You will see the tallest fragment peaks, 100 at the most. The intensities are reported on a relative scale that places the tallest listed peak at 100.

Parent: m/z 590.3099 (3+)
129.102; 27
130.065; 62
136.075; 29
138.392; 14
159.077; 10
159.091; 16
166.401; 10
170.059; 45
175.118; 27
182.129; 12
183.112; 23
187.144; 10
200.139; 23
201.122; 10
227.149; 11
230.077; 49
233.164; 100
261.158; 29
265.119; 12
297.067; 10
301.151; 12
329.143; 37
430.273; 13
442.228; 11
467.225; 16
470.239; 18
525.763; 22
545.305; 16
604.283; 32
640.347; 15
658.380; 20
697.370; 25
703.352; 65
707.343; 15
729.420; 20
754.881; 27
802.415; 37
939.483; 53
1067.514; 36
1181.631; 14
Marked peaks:
- imm(Y), 136.08
- y1, 175.12
- internal DN, 230.08
- a2, 233.16
- b2, 261.16
- internal DNV, 329.14
- internal LDNV, 442.23
- y3, 467.23
- y7^2, 470.24
- y8-NH3^2, 525.76
- y4, 604.28
- y10^2, 640.35
- y11^2, 697.37
- y5, 703.35
- y12^2, 754.88
- y6, 802.42
- y7, 939.48
Top candidate: FLDNVIQHVVHYER
Confidence: 99%
PTMs: none
Theoretical neutral mass: 1767.9057 Da
Explained intensity: 57%
Backbone bonds with an ion: 9 of 13
Measured neutral mass: 1767.908 Da
Order not fixed by the main ion series: F1-L2, V5-Q7, Y12-E13

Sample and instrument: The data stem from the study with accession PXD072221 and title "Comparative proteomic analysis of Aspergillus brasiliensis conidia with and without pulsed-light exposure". The biological material was derived from Aspergillus brasiliensis CBS 101740. Sample conditions: strain: CBS 101740; material: conidia; treatment: untreated control; dose: 0 J/cm2. Proteolytic enzyme: trypsin. Instrument used: Q Exactive HF.